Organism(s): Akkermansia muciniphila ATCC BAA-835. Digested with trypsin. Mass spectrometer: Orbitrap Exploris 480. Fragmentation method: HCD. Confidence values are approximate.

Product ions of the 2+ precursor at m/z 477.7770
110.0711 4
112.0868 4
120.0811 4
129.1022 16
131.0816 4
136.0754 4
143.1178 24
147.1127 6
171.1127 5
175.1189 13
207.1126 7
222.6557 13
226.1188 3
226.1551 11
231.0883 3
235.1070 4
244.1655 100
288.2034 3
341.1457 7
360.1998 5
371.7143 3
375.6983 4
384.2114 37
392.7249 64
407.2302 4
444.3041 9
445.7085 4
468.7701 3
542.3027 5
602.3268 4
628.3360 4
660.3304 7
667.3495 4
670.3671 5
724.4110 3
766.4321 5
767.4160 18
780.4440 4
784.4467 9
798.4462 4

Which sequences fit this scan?
#1 GLPQDRLR (0.99)

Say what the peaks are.
y6^2 392.72, y6-17^2 384.21, a2 143.12, y6-17 767.42, y1 175.12, y6 784.45, y3 444.30, int(PQD) 341.15, y4-17 542.30, y6-18 766.43, b2 171.11, y5-17 670.37, b6 667.35, imm R-17 112.09, y2 288.20, prec-18^2 468.77, int(PQ) 226.12